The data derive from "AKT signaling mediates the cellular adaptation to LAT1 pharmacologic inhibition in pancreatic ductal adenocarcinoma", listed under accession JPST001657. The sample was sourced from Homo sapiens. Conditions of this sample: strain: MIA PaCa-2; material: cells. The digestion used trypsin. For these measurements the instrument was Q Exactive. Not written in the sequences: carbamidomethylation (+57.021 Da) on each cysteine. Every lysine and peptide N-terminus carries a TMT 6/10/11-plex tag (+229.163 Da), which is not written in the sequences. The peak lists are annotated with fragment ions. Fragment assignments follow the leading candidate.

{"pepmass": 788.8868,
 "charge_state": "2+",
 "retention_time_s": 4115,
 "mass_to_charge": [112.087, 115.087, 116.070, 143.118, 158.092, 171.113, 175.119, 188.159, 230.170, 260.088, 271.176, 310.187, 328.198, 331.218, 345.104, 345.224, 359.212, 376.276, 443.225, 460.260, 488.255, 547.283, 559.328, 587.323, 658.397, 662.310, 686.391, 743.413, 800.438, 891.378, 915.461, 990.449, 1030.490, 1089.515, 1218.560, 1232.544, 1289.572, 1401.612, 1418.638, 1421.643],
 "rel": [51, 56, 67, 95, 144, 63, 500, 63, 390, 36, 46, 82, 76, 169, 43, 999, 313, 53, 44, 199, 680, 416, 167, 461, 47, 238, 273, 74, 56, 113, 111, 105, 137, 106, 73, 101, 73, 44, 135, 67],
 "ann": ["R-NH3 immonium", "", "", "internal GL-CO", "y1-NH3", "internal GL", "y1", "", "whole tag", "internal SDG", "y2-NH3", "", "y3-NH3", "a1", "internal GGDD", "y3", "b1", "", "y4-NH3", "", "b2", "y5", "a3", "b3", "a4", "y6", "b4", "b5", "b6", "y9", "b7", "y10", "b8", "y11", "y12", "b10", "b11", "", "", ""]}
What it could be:
1) EEVVGGDDSDGLR	0.99
Formula: C61[13C]4H106N17[15N]O27; Precursor mass error: +0.7 ppm; Share of listed intensity explained: 89%; Cleavages seen: 11 of 12; From protein: Transcriptional repressor protein YY1 (YY1, P25490); Residues: 110-122; Order taken from the database: S9-D10